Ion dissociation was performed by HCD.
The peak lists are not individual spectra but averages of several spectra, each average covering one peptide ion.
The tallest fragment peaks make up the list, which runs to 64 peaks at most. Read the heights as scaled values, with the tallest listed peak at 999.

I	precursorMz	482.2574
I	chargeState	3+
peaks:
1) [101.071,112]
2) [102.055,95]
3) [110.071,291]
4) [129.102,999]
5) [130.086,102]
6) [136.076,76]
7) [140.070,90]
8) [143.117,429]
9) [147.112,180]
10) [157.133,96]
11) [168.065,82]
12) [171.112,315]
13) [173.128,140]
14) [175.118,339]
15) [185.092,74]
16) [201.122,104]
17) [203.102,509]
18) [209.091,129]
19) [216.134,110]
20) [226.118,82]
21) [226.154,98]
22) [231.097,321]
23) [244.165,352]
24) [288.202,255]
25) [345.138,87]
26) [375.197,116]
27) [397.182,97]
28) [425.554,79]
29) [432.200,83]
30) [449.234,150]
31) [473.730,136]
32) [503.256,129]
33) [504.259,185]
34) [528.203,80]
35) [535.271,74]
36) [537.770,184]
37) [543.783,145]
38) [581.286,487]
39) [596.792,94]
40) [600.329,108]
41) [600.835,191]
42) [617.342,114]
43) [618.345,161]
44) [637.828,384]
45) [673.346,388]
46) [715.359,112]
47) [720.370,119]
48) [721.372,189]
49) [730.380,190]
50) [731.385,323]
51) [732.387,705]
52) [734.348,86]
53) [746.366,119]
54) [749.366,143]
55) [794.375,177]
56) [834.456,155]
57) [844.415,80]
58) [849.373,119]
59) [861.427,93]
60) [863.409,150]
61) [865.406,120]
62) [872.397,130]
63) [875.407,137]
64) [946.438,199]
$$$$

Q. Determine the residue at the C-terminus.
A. Arginine, i.e. R.

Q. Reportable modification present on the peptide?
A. Affirmative: carbamidomethylation on C11.

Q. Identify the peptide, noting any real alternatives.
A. VALSKAEGEKC[Carbamidomethyl]PR
Assignment confidence: 0.99

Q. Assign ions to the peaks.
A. 175.118 is y1, 432.200 is y3, 746.366 is y6, 875.407 is y7, 946.438 is y8, 537.770 is y9^2+, 581.286 is y10^2+, 637.828 is y11^2+, 425.554 is y11^3+, 673.346 is y12^2+, 449.234 is y12^3+, 171.112 is b2, 143.117 is a2, 102.055 is imm E